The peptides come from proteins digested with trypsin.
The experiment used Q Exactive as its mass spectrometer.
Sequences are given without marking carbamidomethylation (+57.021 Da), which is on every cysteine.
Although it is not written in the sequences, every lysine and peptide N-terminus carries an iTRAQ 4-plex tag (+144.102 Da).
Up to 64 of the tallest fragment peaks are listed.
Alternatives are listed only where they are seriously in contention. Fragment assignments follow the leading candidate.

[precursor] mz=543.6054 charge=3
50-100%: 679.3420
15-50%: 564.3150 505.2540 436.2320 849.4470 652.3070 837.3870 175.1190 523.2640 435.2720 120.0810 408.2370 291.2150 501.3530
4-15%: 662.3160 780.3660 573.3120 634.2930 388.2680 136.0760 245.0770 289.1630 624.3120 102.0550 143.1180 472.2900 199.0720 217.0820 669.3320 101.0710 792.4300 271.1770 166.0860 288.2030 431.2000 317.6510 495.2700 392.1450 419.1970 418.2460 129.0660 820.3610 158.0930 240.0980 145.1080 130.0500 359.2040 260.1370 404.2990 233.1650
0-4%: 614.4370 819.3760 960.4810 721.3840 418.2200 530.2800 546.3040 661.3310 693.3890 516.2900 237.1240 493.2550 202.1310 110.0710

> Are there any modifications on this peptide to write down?
Yes, the following: deamidation on N9.

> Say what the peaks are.
y5 679.3420
y4 564.3150
b4-H2O 505.2540
b3 436.2320
y7 849.4470
b5 652.3070
b7 837.3870
y1 175.1190
b4 523.2640
y3 435.2720
imm F 120.0810
a3 408.2370
y5-NH3 662.3160
b6 780.3660
b5-H2O 634.2930
internal-N[+0.9840]E 245.0770
b2 289.1630
a5 624.3120
imm E 102.0550
internal-SE-H2O 199.0720
internal-SE 217.0820
imm Q 101.0710
y6 792.4300
y2-NH3 271.1770
y2 288.2030
a4 495.2700
internal-N[+0.9840]EF 392.1450
y3-NH3 418.2460
b7-NH3 820.3610
y1-NH3 158.0930
whole tag 145.1080
b7-H2O 819.3760
y8-NH3 960.4810
b3-H2O 418.2200
y4-H2O 546.3040
y5-H2O 661.3310
b1 202.1310

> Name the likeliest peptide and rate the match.
GSFSEQGIN[+0.9840]EFLR, near certain

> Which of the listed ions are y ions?
y1, y2, y3, y4, y5, y6 and y7.

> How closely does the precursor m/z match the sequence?
The computed m/z is 543.6061; the error is therefore -1.2 ppm.